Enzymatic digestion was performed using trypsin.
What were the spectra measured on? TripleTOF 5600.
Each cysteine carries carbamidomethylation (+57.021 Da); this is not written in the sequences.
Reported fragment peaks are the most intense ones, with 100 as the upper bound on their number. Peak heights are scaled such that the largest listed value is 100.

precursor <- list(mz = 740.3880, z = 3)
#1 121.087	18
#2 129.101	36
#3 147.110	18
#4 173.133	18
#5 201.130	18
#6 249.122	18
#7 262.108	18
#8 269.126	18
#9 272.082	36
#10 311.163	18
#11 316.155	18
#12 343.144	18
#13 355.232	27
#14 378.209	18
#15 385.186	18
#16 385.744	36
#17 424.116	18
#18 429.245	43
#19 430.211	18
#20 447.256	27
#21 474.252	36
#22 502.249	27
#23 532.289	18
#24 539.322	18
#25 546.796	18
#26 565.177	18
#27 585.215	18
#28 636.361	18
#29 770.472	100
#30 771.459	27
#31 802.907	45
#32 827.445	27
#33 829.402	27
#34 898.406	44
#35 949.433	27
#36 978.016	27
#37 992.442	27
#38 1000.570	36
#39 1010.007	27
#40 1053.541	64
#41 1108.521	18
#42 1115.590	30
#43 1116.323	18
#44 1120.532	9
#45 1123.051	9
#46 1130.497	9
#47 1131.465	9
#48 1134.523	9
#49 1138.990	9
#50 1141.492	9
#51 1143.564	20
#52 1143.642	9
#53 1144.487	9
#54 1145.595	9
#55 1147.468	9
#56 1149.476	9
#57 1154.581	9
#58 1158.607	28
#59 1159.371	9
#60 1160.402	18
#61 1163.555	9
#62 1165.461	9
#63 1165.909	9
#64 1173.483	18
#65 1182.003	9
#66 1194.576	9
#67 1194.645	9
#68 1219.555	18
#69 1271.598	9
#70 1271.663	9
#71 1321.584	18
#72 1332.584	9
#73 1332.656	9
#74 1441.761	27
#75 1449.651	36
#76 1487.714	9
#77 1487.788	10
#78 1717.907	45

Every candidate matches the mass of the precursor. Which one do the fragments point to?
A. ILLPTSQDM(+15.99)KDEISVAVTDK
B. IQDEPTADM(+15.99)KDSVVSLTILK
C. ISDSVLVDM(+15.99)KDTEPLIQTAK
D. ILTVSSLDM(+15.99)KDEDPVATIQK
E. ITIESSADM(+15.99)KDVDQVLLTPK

C, i.e. ISDSVLVDM(+15.99)KDTEPLIQTAK. b and y ions with a match: 2 for A, 2 for B, 13 for C, 2 for D and 2 for E.

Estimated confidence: 99%
Peak assignments:
y1-18: 129.101
y1: 147.110
b3: 316.155
int LIQ: 355.232
y7^2+: 385.744
y4-18: 429.245
y4: 447.256
a5: 474.252
b5: 502.249
y7: 770.472
y14^2+: 802.907
y18-64^2+: 978.016
y9: 1000.570
y18^2+: 1010.007
y19^2+: 1053.541
y10: 1115.590
b13: 1449.651
y13-18: 1487.714
y15: 1717.907